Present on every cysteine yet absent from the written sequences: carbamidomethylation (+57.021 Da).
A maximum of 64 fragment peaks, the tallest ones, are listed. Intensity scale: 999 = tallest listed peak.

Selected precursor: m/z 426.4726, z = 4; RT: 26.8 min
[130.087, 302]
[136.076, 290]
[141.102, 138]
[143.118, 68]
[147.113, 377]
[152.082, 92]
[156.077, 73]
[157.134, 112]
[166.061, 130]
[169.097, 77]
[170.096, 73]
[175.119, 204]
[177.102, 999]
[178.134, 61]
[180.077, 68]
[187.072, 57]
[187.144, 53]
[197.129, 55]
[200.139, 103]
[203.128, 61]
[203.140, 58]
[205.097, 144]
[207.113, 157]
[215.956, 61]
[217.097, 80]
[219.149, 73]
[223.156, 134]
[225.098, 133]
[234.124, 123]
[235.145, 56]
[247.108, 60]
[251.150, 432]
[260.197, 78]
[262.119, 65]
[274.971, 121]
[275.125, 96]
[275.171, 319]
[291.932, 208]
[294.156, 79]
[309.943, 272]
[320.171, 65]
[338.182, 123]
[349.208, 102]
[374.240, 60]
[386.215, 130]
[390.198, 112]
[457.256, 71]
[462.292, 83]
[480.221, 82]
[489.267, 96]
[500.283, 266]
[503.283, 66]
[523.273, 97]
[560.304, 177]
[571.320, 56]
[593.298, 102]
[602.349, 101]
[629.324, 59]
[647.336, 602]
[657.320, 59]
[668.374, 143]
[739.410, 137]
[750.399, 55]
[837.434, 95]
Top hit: LHSFGEGVHHLDNLK 0.99
PTMs: none | Formula: C76H115N23O22 | Calculated monoisotopic mass: 1701.8587 Da | Precursor error: +1.5 ppm | Bond coverage: 8 of 14 | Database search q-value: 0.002
Identified fragments: y1-NH3 = 130.09, y1 = 147.11, a2 = 223.16, b4-H2O 2+ = 234.12, b2 = 251.15, y2 = 260.20, int GVH = 294.16, b3-H2O = 320.17, b3 = 338.18, y3 = 374.24, int HLDN = 480.22, y4 = 489.27, y5 = 602.35, y6 = 739.41

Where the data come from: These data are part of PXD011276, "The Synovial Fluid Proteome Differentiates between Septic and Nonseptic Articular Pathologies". Sample source (organism): Equus caballus. Sample details: material: synovial fluid; health: osteoarthritis; extract: ProteoMiner low-abundance protein enrichment, on-bead tryptic digest. Digestion protease: trypsin. Analysis was carried out on Q Exactive.